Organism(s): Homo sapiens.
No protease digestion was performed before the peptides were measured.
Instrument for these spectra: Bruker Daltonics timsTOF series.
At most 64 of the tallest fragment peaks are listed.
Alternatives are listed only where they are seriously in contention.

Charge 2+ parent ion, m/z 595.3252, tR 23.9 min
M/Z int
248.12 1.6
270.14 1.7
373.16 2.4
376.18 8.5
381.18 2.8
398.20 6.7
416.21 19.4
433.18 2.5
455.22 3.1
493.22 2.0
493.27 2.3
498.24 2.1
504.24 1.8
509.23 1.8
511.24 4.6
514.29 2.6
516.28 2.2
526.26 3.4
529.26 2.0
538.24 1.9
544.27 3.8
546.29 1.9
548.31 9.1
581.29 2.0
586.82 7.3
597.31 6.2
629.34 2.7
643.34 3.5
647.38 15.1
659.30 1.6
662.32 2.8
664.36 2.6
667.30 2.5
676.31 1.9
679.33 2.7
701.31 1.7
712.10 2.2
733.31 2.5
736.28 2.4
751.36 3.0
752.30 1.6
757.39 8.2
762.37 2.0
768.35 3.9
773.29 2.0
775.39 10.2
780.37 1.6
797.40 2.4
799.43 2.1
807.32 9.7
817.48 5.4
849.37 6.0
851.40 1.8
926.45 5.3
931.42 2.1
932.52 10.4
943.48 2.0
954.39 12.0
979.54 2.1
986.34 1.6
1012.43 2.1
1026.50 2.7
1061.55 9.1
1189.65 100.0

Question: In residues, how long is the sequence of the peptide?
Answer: 10 amino acid residues.

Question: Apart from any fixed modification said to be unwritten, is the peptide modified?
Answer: Nope.

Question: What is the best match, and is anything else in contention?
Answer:
1. KEDGIVPLRY, confident, 99%

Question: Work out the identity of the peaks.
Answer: y4 at 548.31; precursor-NH3++ at 586.82; y5 at 647.38; y7 at 817.48; y8 at 932.52; y9 at 1061.55; precursor at 1189.65

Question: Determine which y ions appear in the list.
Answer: y4, y5, y7, y8 and y9.

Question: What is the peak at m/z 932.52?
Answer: The ion observed at m/z 932.52 is y8. It represents the last 8 residues (DGIVPLRY), charge 1+.

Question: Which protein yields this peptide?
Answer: Thioredoxin-like protein 1 (TXNL1, O43396), residues 226 to 235.